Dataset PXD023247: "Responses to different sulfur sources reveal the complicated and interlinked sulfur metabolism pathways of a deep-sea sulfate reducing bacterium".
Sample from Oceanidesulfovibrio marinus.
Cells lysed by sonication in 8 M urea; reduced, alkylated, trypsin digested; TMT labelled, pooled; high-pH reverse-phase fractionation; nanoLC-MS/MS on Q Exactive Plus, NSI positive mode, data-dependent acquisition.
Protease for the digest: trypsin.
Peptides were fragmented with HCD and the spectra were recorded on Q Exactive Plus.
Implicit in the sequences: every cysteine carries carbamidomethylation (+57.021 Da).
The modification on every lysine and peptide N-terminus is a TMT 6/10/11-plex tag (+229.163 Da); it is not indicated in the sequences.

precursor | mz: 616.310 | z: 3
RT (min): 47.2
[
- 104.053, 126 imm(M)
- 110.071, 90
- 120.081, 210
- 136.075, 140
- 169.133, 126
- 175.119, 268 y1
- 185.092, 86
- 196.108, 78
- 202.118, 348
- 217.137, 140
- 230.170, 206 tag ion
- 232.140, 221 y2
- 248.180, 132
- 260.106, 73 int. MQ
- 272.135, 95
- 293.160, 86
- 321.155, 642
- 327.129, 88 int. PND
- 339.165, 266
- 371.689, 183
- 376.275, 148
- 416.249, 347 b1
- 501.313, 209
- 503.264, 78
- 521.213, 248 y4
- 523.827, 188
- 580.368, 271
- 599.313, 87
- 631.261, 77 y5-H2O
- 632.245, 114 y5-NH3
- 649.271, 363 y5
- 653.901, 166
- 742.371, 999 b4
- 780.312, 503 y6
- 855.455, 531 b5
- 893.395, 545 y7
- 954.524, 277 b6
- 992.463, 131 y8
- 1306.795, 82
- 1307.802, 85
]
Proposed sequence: WPNDLVLMQCEGR, 99%
PTMs: only the fixed ones; Theoretical neutral mass: 1845.9069 Da; Backbone bonds with an ion: 9 of 12; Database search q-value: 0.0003; Neutral mass: 1845.908 Da; Order not fixed by the main ion series: P2-D4, C10-E11